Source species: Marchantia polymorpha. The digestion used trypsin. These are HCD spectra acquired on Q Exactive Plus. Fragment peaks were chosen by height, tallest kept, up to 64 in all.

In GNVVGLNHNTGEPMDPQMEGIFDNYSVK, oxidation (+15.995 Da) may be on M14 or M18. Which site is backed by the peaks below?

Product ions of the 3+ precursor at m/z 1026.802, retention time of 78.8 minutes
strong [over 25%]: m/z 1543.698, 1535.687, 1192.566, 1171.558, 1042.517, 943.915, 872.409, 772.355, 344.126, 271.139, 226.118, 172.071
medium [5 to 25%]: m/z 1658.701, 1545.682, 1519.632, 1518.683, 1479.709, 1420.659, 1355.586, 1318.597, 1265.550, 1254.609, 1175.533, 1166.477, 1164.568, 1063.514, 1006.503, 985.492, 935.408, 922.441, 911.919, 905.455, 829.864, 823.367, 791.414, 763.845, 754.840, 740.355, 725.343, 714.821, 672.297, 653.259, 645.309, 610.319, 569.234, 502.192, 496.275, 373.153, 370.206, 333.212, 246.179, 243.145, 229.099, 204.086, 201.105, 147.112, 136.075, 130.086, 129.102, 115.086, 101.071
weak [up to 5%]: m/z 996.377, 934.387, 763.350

Evidence: y13++ at 772.355, b15 at 1535.687 and y13 at 1543.698. Fits M18. Does not fit M14. The modified site is M18, giving GNVVGLNHNTGEPMDPQM(+15.99)EGIFDNYSVK.

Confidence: 0.99
Interpreted peaks: 101.07 = immonium Q; 129.10 = y1-H2O; 130.09 = y1-NH3; 136.08 = immonium Y; 147.11 = y1; 172.07 = b2; 201.11 = PM-CO internal; 226.12 = PQ internal; 229.10 = PM internal; 243.15 = a3; 246.18 = y2; 271.14 = b3; 333.21 = y3; 344.13 = PMD internal; 370.21 = b4; 373.15 = PQM(+15.99) internal; 496.28 = y4; 502.19 = PQM(+15.99)E internal; 569.23 = PMDPQ internal; 610.32 = y5; 645.31 = b13++; 672.30 = PQM(+15.99)EGI internal; 714.82 = y12-H2O++; 725.34 = y6; 740.36 = y13-CH4SO++; 763.35 = y13-H2O++; 763.85 = y13-NH3++; 772.36 = y13++; 791.41 = b8; 829.86 = y14++; 872.41 = y7; 905.46 = b9; 911.92 = y16-CH4SO++; 935.41 = y16-NH3++; 943.92 = y16++; 985.49 = y8; 1006.50 = b10; 1042.52 = y9; 1063.51 = b11; 1164.57 = a12; 1171.56 = y10; 1175.53 = b12-NH3; 1192.57 = b12; 1318.60 = y11; 1420.66 = b14; 1479.71 = y13-CH4SO; 1535.69 = b15; 1543.70 = y13